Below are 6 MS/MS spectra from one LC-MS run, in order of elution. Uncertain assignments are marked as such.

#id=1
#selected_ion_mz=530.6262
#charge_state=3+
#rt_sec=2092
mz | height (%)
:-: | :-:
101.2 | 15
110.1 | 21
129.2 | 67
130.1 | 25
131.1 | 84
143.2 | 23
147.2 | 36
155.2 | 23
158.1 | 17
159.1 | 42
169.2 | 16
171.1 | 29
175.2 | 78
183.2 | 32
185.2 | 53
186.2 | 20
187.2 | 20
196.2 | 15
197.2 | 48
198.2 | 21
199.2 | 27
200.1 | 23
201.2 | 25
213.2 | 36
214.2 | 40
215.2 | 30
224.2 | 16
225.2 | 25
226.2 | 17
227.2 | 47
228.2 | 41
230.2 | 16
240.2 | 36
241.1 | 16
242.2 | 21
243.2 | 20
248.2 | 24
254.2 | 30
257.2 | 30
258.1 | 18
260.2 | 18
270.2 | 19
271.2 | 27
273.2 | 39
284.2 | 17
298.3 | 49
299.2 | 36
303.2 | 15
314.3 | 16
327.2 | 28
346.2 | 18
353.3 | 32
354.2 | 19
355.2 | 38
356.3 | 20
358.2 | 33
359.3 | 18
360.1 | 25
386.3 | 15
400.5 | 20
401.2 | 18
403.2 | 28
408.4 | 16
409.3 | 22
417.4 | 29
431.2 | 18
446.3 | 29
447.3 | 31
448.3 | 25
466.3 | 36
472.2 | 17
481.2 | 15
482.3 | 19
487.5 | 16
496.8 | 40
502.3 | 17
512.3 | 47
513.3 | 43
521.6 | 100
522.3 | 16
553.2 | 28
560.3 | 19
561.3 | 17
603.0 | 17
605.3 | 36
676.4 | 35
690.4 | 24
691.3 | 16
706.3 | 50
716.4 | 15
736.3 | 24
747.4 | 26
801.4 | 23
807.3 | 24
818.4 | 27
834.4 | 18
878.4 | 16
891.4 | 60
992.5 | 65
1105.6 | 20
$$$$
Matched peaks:
| m/z | ion |
|---|---|
| 175.2 | y1 |
| 605.3 | y5 |
| 676.4 | y6 |
| 747.4 | y7 |
| 834.4 | y8 |
| 891.4 | y9 |
| 446.3 | y9 2+ |
| 992.5 | y10 |
| 496.8 | y10 2+ |
| 1105.6 | y11 |
| 553.2 | y11 2+ |
| 603.0 | y12 2+ |
| 716.4 | y15 2+ |
| 159.1 | b2 |
| 273.2 | b4 |
| 386.3 | b5 |
| 521.6 | b13 2+ |
| 158.1 | y1-NH3 |
| 131.1 | a2 |
Candidate: SAGGIVLTGSAAGK(cam)STR
Probability correct: 0.70

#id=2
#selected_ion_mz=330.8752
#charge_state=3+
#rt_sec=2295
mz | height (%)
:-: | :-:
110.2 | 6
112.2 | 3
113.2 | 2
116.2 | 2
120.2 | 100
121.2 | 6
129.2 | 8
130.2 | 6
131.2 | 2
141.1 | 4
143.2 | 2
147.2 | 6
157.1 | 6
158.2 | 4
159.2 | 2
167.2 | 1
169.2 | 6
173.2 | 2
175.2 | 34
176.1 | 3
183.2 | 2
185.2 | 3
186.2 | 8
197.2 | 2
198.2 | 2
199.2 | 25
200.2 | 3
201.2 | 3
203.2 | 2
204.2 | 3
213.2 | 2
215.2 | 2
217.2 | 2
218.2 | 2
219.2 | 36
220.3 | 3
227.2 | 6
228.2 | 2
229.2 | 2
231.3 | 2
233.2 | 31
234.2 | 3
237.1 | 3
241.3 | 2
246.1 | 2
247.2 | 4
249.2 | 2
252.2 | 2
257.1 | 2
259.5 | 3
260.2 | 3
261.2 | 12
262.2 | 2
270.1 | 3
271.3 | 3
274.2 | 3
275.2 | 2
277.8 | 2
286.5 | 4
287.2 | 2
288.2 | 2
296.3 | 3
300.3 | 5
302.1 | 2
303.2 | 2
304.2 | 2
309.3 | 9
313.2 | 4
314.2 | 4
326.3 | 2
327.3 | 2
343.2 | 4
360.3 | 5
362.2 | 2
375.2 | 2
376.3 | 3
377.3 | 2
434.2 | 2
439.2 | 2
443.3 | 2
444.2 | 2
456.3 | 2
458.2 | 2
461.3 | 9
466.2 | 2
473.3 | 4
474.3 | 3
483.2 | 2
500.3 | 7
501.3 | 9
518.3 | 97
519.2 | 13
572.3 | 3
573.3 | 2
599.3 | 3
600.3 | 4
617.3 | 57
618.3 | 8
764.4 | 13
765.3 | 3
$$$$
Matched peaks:
| m/z | ion |
|---|---|
| 175.2 | y1 |
| 360.3 | y2 |
| 461.3 | y3 |
| 518.3 | y4 |
| 617.3 | y5 |
| 309.3 | y5 2+ |
| 764.4 | y6 |
| 227.2 | b2 |
| 473.3 | b4 |
| 501.3 | y4-NH3 |
| 199.2 | a2 |
| 120.2 | imm. F |
| 519.2 | y4 isotope |
| 618.3 | y5 isotope |
| 765.3 | y6 isotope |
Candidate: ILFVGTK(cam)R
Probability correct: 0.75

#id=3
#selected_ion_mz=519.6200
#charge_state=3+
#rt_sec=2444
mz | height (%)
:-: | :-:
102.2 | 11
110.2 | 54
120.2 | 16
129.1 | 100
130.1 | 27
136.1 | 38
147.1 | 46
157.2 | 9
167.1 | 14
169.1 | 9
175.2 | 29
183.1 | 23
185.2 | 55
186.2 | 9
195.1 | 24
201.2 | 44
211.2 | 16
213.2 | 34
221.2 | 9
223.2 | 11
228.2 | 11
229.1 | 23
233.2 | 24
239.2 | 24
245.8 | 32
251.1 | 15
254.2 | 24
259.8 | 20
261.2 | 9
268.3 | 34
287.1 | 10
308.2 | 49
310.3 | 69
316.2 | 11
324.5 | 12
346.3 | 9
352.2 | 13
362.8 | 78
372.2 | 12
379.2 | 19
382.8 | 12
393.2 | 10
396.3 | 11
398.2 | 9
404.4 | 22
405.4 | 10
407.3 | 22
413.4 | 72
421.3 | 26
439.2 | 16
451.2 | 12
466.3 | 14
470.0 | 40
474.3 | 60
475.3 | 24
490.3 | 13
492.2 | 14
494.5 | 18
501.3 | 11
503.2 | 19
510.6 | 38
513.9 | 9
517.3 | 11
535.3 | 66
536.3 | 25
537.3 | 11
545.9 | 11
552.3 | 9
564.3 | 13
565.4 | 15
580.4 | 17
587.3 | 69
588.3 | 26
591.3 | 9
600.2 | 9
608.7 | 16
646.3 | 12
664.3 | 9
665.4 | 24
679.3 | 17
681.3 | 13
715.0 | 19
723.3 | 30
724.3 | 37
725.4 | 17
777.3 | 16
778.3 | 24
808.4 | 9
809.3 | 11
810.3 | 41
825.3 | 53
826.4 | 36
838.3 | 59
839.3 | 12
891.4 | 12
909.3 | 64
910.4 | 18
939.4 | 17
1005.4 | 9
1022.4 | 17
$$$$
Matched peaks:
| m/z | ion |
|---|---|
| 147.1 | y1 |
| 310.3 | y2 |
| 439.2 | y3 |
| 552.3 | y4 |
| 723.3 | y6 |
| 838.3 | y7 |
| 909.3 | y8 |
| 1022.4 | y9 |
| 580.4 | y10 2+ |
| 608.7 | y11 2+ |
| 665.4 | y12 2+ |
| 715.0 | y13 2+ |
| 228.2 | b2 |
| 398.2 | b4 |
| 535.3 | b5 |
| 268.3 | b5 2+ |
| 129.1 | y1-H2O |
| 517.3 | b5-H2O |
| 1005.4 | b10 or y9-NH3 |
| 110.2 | imm. H |
| 136.1 | imm. Y |
| 536.3 | b5 isotope |
| 839.3 | y7 isotope |
| 910.4 | y8 isotope |
Candidate: KVIGHLAN(deam)GNLEYK
Probability correct: 0.60
Close rivals: KVIGHLANGN(deam)LEYK (prob. 0.40)
These differ only in where the modification sits.

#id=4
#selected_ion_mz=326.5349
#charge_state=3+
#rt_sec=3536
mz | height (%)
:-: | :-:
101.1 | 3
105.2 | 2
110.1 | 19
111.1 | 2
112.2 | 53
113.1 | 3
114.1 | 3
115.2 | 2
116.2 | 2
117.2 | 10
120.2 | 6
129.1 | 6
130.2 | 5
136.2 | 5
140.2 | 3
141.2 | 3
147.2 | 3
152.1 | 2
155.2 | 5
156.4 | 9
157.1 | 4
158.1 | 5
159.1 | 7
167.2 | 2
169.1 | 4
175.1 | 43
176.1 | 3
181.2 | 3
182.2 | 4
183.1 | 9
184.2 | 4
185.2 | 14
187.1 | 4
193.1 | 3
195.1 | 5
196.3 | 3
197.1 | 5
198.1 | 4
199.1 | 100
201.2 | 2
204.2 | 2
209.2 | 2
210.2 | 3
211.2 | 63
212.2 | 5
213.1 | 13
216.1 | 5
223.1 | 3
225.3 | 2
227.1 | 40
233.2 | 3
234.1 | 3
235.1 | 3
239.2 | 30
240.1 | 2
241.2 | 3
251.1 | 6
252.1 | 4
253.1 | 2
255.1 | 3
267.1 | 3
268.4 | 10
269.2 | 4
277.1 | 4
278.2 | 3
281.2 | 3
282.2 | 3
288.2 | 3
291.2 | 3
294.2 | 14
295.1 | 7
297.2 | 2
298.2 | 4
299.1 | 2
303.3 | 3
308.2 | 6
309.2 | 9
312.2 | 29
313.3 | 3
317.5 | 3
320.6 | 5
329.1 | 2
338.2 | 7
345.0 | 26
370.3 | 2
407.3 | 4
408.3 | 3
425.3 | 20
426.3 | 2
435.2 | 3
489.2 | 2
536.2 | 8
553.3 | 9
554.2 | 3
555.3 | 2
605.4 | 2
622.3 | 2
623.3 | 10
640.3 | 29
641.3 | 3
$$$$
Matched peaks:
| m/z | ion |
|---|---|
| 175.1 | y1 |
| 312.2 | y2 |
| 185.2 | y4 3+ |
| 640.3 | y5 |
| 239.2 | b2 |
| 338.2 | b3 |
| 294.2 | y2-H2O |
| 623.3 | y5-NH3 |
| 211.2 | a2 |
| 213.1 | b4 2+ or y3 2+ |
| 268.4 | b5-H2O 2+ or y4-H2O 2+ |
| 425.3 | y3 or b4 |
| 553.3 | y4 or b5 |
| 110.1 | imm. H |
| 641.3 | y5 isotope |
Candidate: (+26)-VIVSQLHR
Probability correct: 0.85
Modifications: an acetaldehyde adduct on the N-terminus
Precursor error: +1.1 ppm
Intensity explained: 37%

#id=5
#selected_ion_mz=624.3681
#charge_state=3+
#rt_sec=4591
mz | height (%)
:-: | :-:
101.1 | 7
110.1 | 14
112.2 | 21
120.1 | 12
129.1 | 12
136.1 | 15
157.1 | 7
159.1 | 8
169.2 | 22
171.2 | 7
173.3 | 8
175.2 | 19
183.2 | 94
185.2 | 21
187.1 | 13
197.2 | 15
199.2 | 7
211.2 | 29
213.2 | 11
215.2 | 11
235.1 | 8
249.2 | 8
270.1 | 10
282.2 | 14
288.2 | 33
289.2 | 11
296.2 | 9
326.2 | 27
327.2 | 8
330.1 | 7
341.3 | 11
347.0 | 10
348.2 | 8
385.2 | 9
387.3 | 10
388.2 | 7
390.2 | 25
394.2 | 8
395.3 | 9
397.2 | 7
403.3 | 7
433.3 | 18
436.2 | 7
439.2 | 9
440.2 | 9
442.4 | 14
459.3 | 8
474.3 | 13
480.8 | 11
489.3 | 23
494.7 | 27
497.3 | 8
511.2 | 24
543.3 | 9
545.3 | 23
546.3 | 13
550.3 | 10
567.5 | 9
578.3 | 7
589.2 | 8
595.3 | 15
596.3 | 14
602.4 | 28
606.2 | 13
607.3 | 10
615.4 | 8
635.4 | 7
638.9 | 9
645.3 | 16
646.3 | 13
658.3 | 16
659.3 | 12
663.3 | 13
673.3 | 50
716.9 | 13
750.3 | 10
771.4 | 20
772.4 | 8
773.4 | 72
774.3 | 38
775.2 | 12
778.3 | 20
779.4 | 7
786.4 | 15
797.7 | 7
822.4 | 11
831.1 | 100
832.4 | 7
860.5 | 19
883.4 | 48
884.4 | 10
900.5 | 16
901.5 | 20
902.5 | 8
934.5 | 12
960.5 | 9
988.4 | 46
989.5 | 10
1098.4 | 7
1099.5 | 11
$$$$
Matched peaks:
| m/z | ion |
|---|---|
| 175.2 | y1 |
| 390.2 | y4 |
| 489.3 | y5 |
| 602.4 | y6 |
| 673.3 | y7 |
| 786.4 | y8 |
| 883.4 | y9 |
| 442.4 | y9 2+ |
| 638.9 | y13 2+ |
| 716.9 | y14 2+ |
| 773.4 | y15 2+ |
| 831.1 | y16 2+ |
| 211.2 | b2 |
| 326.2 | b3 |
| 439.2 | b4 |
| 595.3 | b5 |
| 395.3 | b7 2+ |
| 860.5 | b8 |
| 988.4 | b9 |
| 543.3 | b10 2+ |
| 635.4 | b12 2+ |
| 157.1 | y1-H2O |
| 578.3 | b5-NH3 |
| 771.4 | b7-H2O |
| 183.2 | a2 |
| 884.4 | y9 isotope |
| 989.5 | b9 isotope |
Candidate: (+26)-ALDIRPPAQPLALVSGAR
Probability correct: 0.80

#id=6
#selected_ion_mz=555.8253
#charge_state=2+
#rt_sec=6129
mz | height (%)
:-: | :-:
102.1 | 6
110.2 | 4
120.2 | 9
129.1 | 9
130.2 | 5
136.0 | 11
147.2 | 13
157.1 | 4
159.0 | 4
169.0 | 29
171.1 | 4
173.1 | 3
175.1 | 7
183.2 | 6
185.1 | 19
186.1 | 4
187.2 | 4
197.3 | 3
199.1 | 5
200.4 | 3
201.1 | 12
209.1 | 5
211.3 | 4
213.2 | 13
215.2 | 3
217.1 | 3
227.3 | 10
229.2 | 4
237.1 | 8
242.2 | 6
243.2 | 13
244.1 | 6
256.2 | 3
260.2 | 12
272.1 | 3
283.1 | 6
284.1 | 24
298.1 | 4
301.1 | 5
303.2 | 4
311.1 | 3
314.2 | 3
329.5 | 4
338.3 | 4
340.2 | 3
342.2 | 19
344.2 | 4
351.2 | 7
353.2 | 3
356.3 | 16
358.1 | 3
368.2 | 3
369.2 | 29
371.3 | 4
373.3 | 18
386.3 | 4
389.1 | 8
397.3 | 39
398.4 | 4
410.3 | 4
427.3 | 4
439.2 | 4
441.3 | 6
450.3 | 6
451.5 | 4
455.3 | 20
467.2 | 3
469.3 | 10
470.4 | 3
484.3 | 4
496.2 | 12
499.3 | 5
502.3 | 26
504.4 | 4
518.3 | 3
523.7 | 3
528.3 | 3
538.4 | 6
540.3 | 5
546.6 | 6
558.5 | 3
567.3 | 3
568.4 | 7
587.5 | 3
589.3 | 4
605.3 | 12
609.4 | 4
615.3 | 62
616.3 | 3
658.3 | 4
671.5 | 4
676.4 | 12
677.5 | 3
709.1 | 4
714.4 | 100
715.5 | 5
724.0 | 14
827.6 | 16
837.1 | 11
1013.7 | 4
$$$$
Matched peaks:
| m/z | ion |
|---|---|
| 147.2 | y1 |
| 260.2 | y2 |
| 373.3 | y3 |
| 502.3 | y4 |
| 615.3 | y5 |
| 714.4 | y6 |
| 827.6 | y7 |
| 169.0 | b2 |
| 284.1 | b3 |
| 397.3 | b4 |
| 496.2 | b5 |
| 609.4 | b6 |
| 129.1 | y1-H2O |
| 242.2 | y2-H2O |
| 243.2 | y2-NH3 |
| 356.3 | y3-NH3 |
| 484.3 | y4-H2O |
| 369.2 | a4 |
| 398.4 | b4 isotope |
| 616.3 | y5 isotope |
| 715.5 | y6 isotope |
Candidate: AN(-nh3)DIVIELLK
Probability correct: 0.65

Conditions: The sample analysed here came from Salmonella phage SPN3US. Cells pelleted, boiled in SDS buffer, separated on 12% SDS-PAGE, each lane cut into six slices, reduced (TCEP), alkylated (iodoacetamide), trypsin digested in gel; HPLC-ESI-MS/MS on Orbitrap Fusion Lumos. Cleaved with trypsin. The mass spectrometer used for acquisition was Orbitrap Fusion Lumos. Fragment m/z values are accurate only to about 0.5.